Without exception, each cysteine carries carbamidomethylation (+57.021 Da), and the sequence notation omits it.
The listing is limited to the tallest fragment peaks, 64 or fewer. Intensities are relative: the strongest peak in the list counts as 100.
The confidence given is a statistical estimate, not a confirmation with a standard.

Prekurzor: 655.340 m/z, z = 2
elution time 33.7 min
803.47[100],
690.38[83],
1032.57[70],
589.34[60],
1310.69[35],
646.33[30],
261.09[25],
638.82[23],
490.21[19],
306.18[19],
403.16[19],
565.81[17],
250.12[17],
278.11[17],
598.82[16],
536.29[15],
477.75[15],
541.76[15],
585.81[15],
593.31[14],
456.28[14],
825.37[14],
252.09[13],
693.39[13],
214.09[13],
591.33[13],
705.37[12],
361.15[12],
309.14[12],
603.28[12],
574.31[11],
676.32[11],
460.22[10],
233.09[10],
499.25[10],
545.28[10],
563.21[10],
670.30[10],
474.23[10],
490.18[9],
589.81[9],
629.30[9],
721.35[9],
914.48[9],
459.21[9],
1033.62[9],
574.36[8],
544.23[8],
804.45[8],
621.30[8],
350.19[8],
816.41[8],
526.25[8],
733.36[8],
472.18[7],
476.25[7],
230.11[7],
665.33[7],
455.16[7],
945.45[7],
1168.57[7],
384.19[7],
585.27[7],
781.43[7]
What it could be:
- NYTQLTLQNSK	99%
Modified residues: none; Molecular formula: C56H92N16O20; Explained intensity: 47%; Bonds covered: 5 of 10; Source protein: DNA topoisomerase 1 (topA, A0A1M5FPT6); Location: 494-504; Organism: Flavobacterium johnsoniae; Neutral mass: 1308.665 Da
Marked peaks:
250.12	a_2+
261.09	b_2-NH3+
278.11	b_2+
361.15	b_3-H2O+
459.21	y_4-NH3+
476.25	y_4+
589.34	y_5+
589.81	y_10-NH3++
603.28	b_5-NH3+
646.33	precursor-H2O++
690.38	y_6+
721.35	b_6+
803.47	y_7+
816.41	b_7-H2O+
914.48	y_8-NH3+
945.45	b_8-NH3+
1032.57	y_9+

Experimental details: Sample species: Flavobacterium johnsoniae. The sample: medium: CYE medium. Protease for the digest: trypsin. What were the spectra measured on? timsTOF Pro.